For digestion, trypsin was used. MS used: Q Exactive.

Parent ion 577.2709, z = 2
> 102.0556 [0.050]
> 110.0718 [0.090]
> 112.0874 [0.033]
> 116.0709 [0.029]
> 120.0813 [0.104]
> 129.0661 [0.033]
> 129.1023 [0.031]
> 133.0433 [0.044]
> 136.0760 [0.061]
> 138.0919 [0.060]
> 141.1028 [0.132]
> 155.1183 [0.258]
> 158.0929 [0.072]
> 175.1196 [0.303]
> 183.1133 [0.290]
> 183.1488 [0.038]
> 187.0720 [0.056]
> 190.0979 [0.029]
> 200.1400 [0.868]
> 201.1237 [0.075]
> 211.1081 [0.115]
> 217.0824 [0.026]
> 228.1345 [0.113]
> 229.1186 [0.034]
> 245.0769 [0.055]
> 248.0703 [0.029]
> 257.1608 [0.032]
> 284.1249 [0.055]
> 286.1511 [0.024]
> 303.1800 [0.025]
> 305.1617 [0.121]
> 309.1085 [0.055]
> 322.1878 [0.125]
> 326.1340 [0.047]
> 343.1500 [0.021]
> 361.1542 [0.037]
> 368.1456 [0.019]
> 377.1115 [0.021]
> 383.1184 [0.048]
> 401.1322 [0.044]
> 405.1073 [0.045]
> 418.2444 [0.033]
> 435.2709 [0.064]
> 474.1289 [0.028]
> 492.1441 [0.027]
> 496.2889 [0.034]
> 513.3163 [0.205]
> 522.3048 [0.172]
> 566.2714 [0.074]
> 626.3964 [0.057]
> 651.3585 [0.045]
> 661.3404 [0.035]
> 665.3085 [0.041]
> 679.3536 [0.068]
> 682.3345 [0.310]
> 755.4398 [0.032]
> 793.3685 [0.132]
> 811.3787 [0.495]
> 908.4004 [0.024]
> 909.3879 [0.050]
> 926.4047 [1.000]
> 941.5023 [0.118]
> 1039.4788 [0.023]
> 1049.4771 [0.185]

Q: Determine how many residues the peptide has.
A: 9 amino acid residues.

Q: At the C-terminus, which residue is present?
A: Arginine, R.

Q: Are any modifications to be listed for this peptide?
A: Yes, the peptide bears carbamidomethylation on C5.

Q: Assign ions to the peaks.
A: y1 +R at 175.1196 | y2 +F at 322.1878 | y3 +L at 435.2709 | y4 +S at 522.3048 | y5 +C[Carbamidomethyl] at 682.3345 | y6 +E at 811.3787 | y7 +D at 926.4047 | b2 +NL at 228.1345 | y1-NH3 at 158.0929 | y2-NH3 at 305.1617 | y3-NH3 at 418.2444 | y5-NH3 at 665.3085 | y6-H2O at 793.3685 | y7-H2O at 908.4004 | b2-NH3 at 211.1081 | b3-NH3 at 326.1340 | a2 at 200.1400 | int SL-H2O at 183.1133 | int SL at 201.1237 | int DE-CO at 217.0824 | int LD at 229.1186 | int DE at 245.0769 | int C[Carbamidomethyl]S at 248.0703 | int C[Carbamidomethyl]SL at 361.1542 | int EC[Carbamidomethyl]S at 377.1115 | int DEC[Carbamidomethyl] at 405.1073 | imm E at 102.0556 | imm R-NH3 at 112.0874 | imm F at 120.0813 | imm C(cam) at 133.0433

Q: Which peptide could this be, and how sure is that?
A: NLDEC[Carbamidomethyl]SLFR (prob. 0.99)

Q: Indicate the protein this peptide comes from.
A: Glucose-6-phosphate isomerase (pgi, A0AA87TEM5, Treponema medium), residues 4 to 12.

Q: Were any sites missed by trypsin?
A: No missed sites.

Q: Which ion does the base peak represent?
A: m/z 926.4047 is assigned as y7, that is, the last 7 residues (DECSLFR), charge 1+.

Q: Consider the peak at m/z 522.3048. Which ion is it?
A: For m/z 522.3048, the assignment is y4: the last 4 residues (SLFR), charge 1+.